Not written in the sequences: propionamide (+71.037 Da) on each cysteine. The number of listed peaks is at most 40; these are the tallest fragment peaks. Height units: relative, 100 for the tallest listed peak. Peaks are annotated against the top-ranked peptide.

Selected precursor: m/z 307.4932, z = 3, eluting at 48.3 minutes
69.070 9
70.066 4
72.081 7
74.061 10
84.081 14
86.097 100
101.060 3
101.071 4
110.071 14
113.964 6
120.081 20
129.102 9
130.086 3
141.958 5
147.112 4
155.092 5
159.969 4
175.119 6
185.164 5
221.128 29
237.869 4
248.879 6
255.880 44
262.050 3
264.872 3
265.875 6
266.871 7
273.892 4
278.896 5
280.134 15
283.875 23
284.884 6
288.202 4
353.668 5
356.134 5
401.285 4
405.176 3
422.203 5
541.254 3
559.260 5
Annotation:
y1 +K	147.112
y1 2+	74.061
y3 +W[Dioxidation]G	422.203
y4 +H	559.260
y4 2+	280.134
y5 2+ +F	353.668
y1-H2O	129.102
y1-NH3	130.086
y3-NH3	405.176
y4-H2O	541.254
int(HW[Dioxidation])	356.134
K-NH3 immonium	84.081
L/I immonium	86.097
H immonium	110.071
F immonium	120.081
Top hit: ITFHW[Dioxidation]GK
Probability correct: 60%
Measured neutral mass: 919.458 Da

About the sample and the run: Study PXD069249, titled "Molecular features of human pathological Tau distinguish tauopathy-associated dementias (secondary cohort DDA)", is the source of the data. The sample was sourced from Homo sapiens. Brain homogenised, sarkosyl-insoluble fraction isolated, FASP digestion with trypsin, C18 desalting; nanoLC (120 min gradient, C18) on Q Exactive, label-free DDA with HCD. Conditions of this sample: material: brain tissue, Brodmann area 39; extract: sarkosyl-insoluble fraction; clinical group: corticobasal degeneration. Digestion of the proteins employed trypsin. Instrument used: Q Exactive HF. Fragmentation used: HCD.